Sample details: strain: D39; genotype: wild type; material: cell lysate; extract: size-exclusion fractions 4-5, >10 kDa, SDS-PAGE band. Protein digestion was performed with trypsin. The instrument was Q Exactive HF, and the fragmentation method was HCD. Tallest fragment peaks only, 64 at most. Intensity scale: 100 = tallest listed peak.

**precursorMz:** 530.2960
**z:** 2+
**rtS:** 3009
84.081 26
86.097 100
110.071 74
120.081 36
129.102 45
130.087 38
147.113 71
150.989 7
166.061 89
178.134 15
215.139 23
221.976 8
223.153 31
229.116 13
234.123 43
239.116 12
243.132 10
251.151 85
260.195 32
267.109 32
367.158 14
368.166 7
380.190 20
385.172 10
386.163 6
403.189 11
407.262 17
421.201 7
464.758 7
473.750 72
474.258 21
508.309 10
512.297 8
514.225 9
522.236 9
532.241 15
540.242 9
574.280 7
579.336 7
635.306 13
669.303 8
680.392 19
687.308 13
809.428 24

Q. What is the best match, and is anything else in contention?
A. {"IHETATFLK": 0.99}

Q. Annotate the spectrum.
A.
147.113: y1 +K
260.195: y2 +L
407.262: y3 +F
508.309: y4 +T
680.392: y6 +TA
809.428: y7 +E
473.750: y8^2 +H
251.151: b2 +IH
380.190: b3 +E
129.102: y1-H2O
130.087: y1-NH3
635.306: b6-H2O
223.153: a2
267.109: internal-HE
84.081: K-NH3 immonium
86.097: L/I immonium
110.071: H immonium
120.081: F immonium

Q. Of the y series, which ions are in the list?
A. y1, y2, y3, y4, y6, y7 and y8.

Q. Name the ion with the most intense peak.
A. Identity of m/z 86.097: L/I immonium - the immonium ion of leucine or isoleucine.

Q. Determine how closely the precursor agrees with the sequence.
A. Error +1.3 ppm vs. calculated m/z 530.2953.